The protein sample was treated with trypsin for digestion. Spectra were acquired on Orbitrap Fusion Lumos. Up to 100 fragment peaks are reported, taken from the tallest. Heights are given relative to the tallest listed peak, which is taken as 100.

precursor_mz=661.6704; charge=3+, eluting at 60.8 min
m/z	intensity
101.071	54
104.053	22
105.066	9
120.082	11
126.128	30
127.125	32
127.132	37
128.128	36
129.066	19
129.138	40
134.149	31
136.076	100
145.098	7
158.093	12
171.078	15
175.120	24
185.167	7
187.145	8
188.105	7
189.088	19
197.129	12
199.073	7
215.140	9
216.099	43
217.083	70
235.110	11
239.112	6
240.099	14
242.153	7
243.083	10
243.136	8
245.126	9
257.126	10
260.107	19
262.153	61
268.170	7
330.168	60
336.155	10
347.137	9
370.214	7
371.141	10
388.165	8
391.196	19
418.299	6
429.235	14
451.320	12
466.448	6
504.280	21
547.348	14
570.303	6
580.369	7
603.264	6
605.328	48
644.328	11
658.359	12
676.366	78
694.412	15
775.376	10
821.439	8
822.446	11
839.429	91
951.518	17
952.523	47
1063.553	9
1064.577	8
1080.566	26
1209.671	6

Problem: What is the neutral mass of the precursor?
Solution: Using (m/z − 1.00728) × 3, the mass is 1981.989 Da.

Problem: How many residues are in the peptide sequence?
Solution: Number of residues: 17.

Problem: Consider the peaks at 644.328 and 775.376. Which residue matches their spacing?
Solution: The spacing comes out at 131.048. That corresponds to methionine (M), residue mass 131.040.

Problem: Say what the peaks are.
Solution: 101.07 (Q immonium), 104.05 (M immonium), 136.08 (Y immonium), 158.09 (y1-NH3), 175.12 (y1), 187.15 (TL-CO internal), 188.11 (SQ-CO internal), 189.09 (a2), 197.13 (TL-H2O internal), 199.07 (b2-H2O), 215.14 (TL internal), 216.10 (SQ internal), 217.08 (b2), 235.11 (YA internal), 242.15 (QL internal), 243.14 (LE internal), 245.13 (y2-NH3), 257.13 (QQ internal), 260.11 (QM internal), 262.15 (y2), 330.17 (b3), 336.16 (YAT internal), 388.17 (QMQ internal), 391.20 (y3), 429.24 (b4), 504.28 (y4), 605.33 (y5), 644.33 (b6), 658.36 (y6-H2O), 676.37 (y6), 775.38 (b7), 839.43 (y7), 952.52 (y8), 1063.55 (y9-NH3), 1080.57 (y9)

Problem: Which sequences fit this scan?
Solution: TDLVSQMQQLYATLESR, probability 99%